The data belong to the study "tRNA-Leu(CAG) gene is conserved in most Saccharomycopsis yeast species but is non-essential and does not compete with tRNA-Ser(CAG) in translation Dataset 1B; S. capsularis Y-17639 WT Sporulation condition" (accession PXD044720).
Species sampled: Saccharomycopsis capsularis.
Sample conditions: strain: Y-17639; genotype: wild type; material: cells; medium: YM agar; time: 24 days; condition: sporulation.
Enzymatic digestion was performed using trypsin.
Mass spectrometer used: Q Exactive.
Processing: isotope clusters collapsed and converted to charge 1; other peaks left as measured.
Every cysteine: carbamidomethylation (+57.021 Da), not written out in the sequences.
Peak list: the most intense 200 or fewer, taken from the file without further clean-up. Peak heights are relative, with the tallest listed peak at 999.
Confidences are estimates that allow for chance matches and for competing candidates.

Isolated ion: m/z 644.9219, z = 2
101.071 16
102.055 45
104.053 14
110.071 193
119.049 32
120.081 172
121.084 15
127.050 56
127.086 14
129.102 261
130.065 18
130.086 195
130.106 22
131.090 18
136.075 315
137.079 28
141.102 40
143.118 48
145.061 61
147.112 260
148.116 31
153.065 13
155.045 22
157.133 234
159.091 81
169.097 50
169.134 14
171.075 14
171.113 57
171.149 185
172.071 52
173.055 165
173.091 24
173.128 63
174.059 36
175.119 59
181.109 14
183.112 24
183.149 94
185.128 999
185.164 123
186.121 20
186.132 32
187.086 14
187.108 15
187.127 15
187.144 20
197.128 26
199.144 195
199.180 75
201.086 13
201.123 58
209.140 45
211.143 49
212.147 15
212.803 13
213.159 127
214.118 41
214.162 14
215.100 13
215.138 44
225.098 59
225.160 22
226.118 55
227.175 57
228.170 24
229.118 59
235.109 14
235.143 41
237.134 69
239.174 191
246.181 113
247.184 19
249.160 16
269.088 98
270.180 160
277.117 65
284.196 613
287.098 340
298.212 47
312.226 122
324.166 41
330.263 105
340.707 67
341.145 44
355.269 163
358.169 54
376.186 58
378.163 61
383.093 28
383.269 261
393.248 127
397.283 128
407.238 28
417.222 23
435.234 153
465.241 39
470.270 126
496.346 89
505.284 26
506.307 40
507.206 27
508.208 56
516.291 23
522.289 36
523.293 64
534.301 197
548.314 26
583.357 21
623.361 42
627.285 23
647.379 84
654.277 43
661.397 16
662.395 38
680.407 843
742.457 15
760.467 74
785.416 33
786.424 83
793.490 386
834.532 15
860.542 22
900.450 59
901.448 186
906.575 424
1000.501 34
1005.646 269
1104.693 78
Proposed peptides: {"IAVVILPLSHVK": "confident, 99%"}
Modified residues: none
Chemical formula: C62H109N15O14
Backbone bonds with an ion: 9 of 11
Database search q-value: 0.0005
Order not shown by the fragments: I1-A2, S9-H10
Fragment ions:
147.112 y1
246.181 y2
470.270 y4
583.357 y5
680.407 y6
340.707 y6++
793.490 y7
906.575 y8
1005.646 y9
185.128 b2
284.196 b3
383.269 b4
496.346 b5
129.102 y1-H2O
130.086 y1-NH3
228.170 y2-H2O
662.395 y6-H2O
157.133 a2
355.269 a4
143.118 int. AV-CO
171.113 int. AV
171.149 int. VV-CO
173.128 int. LS-CO
183.112 int. LS-H2O
183.149 int. LP-CO
185.164 int. VI-CO
199.144 int. VV
199.180 int. IL-CO
201.123 int. LS
209.140 int. HV-CO
211.143 int. LP
213.159 int. VI
225.098 int. SH
227.175 int. IL
237.134 int. HV
270.180 int. AVV
312.226 int. VVI
324.166 int. SHV
435.234 int. PLSH
534.301 int. PLSHV
110.071 immonium H
130.106 y1-H2O 13C
131.090 y1-NH3 13C
148.116 y1 13C
186.132 b2 13C
212.147 int. LP 13C
214.162 int. VI 13C
247.184 y2 13C